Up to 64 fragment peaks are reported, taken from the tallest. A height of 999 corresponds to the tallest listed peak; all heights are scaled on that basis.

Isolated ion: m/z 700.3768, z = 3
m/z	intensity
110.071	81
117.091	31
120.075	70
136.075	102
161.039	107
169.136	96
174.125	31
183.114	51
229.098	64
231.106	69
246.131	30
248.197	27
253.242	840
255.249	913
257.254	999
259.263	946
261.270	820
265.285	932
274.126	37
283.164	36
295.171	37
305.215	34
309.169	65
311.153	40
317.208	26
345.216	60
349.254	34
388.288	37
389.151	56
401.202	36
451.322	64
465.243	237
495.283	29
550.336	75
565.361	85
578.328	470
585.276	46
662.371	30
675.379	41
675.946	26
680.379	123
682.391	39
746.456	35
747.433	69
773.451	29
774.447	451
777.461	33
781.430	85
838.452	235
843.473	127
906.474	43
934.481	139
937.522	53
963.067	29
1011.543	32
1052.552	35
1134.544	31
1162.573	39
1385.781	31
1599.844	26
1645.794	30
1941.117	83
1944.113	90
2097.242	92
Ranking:
1) (tmtpro)-C(cam)LPVC(cam)IDVGTDNK(tmtpro) (very high, 99%)
Modified residues: a TMTpro tag on the N-terminus, carbamidomethylation on C1, carbamidomethylation on C5 and a TMTpro tag on K13 | Elemental formula: C77[13C]14H153N19[15N]4O28S2 | Mass error: +1.8 ppm | Bonds covered: 12 of 12 | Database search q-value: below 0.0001 | Source protein: Malic enzyme (Me2, A0A9J7FCB0) | Residues: 280-292 | Observed mass: 2098.109 Da
What each peak is: whole tag = 305.215, y1 = 451.322, b1 = 465.243, a2 = 550.336, y2 = 565.361, b2 = 578.328, y3-H2O = 662.371, b3 = 675.379, y3 = 680.379, a4 = 746.456, b4 = 774.447, y4 = 781.430, y5 = 838.452, b5 = 934.481, y6 = 937.522, y7 = 1052.552, b7 = 1162.573

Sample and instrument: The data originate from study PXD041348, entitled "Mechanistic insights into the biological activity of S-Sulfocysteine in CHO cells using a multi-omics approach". The origin of the sample is Cricetulus griseus. Sample conditions: run type: fraction series; strain: CHO-K1 GS; material: cells; extract: tryptic peptides, high pH reversed-phase fraction; fraction: fraction 3. Proteins were subjected to digestion with trypsin. Acquisition was done on timsTOF Pro.